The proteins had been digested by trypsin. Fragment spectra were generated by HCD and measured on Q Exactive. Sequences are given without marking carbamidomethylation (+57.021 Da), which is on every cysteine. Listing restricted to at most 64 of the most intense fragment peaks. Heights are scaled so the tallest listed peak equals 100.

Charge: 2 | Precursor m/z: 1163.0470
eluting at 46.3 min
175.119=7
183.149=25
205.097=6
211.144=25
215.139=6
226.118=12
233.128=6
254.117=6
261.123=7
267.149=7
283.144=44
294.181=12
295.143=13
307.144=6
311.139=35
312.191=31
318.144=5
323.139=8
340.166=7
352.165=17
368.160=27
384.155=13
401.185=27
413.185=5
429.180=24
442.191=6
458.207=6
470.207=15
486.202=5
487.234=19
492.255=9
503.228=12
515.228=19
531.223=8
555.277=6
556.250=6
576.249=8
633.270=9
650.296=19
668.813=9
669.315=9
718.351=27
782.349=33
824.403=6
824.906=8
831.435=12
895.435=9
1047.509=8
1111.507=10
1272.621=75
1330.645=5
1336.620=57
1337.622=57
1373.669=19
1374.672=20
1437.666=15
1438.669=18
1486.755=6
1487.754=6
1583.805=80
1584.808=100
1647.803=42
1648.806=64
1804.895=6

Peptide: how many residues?
19 amino acid residues.

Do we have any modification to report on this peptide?
Yes - oxidation on M17.

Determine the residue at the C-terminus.
Arginine, written R.

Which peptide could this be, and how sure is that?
{"YFFGYPITPQSELPEYM[Oxidation]AR": "99%"}

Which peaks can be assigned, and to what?
1584.808 [y(14)-CH4SO+ isotope]; 1583.805 [y(14)-CH4SO+]; 1272.621 [y(11)-CH4SO+]; 1648.806 [y(14)+ isotope]; 1337.622 [y(11)+ isotope]; 1336.620 [y(11)+]; 283.144 [a(2)+]; 1647.803 [y(14)+]; 311.139 [b(2)+]; 782.349 [y(6)+]; 312.191 [internal-PIT]; 718.351 [y(6)-CH4SO+]; 368.160 [internal-FGY]; 1374.672 [y(12)-CH4SO+ isotope]; 515.228 [b(4)+]; 487.234 [a(4)+]; 1373.669 [y(12)-CH4SO+]; 1438.669 [y(12)+ isotope]; 352.165 [internal-FFG]; 1437.666 [y(12)+]; 294.181 [internal-PIT-H2O]; 831.435 [y(7)-CH4SO+]; 1111.507 [y(9)+]; 492.255 [y(4)-CH4SO+]; 895.435 [y(7)+]; 669.315 [y(11)++ isotope]; 668.813 [y(11)++]; 824.906 [y(14)++ isotope]; 1047.509 [y(9)-CH4SO+]; 175.119 [y(1)+]; 555.277 [internal-PQSEL]; 824.403 [y(14)++]; 458.207 [b(3)+]; 442.191 [internal-PQSE]; 556.250 [y(4)+]; 1487.754 [y(13)-CH4SO+ isotope]; 1486.755 [y(13)-CH4SO+]; 318.144 [internal-GYP]